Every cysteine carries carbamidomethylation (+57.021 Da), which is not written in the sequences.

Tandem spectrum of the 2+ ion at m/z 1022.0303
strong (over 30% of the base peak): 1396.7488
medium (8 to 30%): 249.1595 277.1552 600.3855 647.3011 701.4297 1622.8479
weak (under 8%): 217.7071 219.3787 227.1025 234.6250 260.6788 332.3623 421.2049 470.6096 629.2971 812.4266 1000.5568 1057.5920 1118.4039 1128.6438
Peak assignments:
600.3855: y_5
701.4297: y_6
1057.5920: y_9
1128.6438: y_10
1396.7488: y_13
1622.8479: y_15
277.1552: b_2
421.2049: b_4
647.3011: b_6
629.2971: b_6-H2O
249.1595: a_2
227.1025: internal PE
Leading candidate: YLGSPEPGNAQLDTPSLRK (highly likely, 90%)
PTMs: none | Chemical formula: C89H143N25O30 | Share of listed intensity explained: 88% | Backbone bonds with an ion: 7 of 18 | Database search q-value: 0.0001 | Protein: Oxidoreductase, aldo/keto reductase family (NVIE_028260, A0A060HPN4) | Position in protein: 212-230 | Measured neutral mass: 2042.046 Da

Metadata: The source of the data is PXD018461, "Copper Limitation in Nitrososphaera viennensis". In terms of species, the sample is from Nitrososphaera viennensis EN76. Recorded for this sample: strain: EN76; material: cells; treatment: copper limitation (TETA chelator); time: 13 days; extract: TRIzol protein extract. Proteins were digested with trypsin. Which instrument? Q Exactive Plus. Multiply charged fragments may be listed at their singly charged m/z, since the data were charge-deconvoluted.